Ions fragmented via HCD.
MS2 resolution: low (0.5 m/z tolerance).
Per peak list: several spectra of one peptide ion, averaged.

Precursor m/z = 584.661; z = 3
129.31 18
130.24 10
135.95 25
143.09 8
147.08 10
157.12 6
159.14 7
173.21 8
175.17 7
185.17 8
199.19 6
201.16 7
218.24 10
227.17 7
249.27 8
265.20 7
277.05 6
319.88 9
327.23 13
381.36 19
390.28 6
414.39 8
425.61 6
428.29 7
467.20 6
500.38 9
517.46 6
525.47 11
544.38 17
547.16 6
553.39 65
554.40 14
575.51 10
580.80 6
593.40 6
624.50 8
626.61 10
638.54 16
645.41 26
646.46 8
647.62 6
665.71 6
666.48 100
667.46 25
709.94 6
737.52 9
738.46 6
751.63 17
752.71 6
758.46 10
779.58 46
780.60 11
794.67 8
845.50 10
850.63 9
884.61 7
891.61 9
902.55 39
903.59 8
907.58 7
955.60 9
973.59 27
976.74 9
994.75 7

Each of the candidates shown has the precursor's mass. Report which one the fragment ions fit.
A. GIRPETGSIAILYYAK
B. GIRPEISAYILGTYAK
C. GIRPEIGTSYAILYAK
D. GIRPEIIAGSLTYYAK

Answer: D
b and y ions matched in the spectrum: 7 for A, 8 for B, 7 for C and 19 for D.

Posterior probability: 0.99
Peak labels:
| m/z | ion |
|---|---|
| 147.08 | y1 |
| 201.16 | y2-NH3 |
| 218.24 | y2 |
| 327.23 | b3 |
| 381.36 | y3 |
| 390.28 | b7 2+ |
| 544.38 | y4 |
| 553.39 | b5 |
| 645.41 | y5 |
| 646.46 | y5 iso1 |
| 666.48 | b6 |
| 667.46 | b6 iso1 |
| 758.46 | y6 |
| 779.58 | b7 |
| 780.60 | b7 iso1 |
| 845.50 | y7 |
| 850.63 | b8 |
| 902.55 | y8 |
| 903.59 | y8 iso1 |
| 907.58 | b9 |
| 955.60 | y9-H2O |
| 973.59 | y9 |
| 994.75 | b10 |